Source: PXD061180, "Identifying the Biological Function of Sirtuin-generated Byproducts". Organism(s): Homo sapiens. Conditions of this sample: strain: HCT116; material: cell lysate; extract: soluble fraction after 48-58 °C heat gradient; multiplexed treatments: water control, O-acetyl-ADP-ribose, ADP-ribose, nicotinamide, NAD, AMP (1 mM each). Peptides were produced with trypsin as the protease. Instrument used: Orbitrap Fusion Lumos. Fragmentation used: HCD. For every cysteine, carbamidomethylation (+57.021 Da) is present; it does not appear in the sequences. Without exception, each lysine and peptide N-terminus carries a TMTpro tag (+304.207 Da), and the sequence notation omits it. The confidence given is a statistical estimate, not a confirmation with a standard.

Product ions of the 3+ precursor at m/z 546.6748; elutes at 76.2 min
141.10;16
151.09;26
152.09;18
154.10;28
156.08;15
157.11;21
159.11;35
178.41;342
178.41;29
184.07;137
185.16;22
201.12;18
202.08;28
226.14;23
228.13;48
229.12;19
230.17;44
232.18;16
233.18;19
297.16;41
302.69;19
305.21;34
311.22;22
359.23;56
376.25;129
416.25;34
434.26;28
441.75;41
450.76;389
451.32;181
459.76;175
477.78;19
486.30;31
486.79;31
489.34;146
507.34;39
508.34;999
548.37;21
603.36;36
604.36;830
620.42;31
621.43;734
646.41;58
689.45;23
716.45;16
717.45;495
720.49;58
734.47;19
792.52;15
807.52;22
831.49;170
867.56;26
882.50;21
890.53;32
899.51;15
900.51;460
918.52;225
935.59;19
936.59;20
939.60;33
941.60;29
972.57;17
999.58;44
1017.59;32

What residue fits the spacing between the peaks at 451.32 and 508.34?
The peaks are 57.02 apart, matching glycine (G) with residue mass 57.02.

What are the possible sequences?
ALDLNSVLGK
Match confidence: 0.99

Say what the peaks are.
184.07 is int. NS-H2O; 201.12 is int. LD-CO; 202.08 is int. NS; 228.13 is int. LN; 229.12 is int. LD; 305.21 is cleaved tag; 311.22 is y3^2; 376.25 is b1; 451.32 is y1; 489.34 is b2; 508.34 is y2; 604.36 is b3; 621.43 is y3; 689.45 is a4; 717.45 is b4; 720.49 is y4; 807.52 is y5; 831.49 is b5; 890.53 is a6; 900.51 is b6-H2O; 918.52 is b6; 999.58 is b7-H2O; 1017.59 is b7

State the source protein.
Aminoacyl tRNA synthase complex-interacting multifunctional protein 2 (AIMP2, Q13155), residues 105 to 114.

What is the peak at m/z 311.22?
The ion y3^2 accounts for m/z 311.22: the last 3 residues (LGK), charge 2+.

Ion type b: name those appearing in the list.
b1, b2, b3, b4, b5, b6 and b7.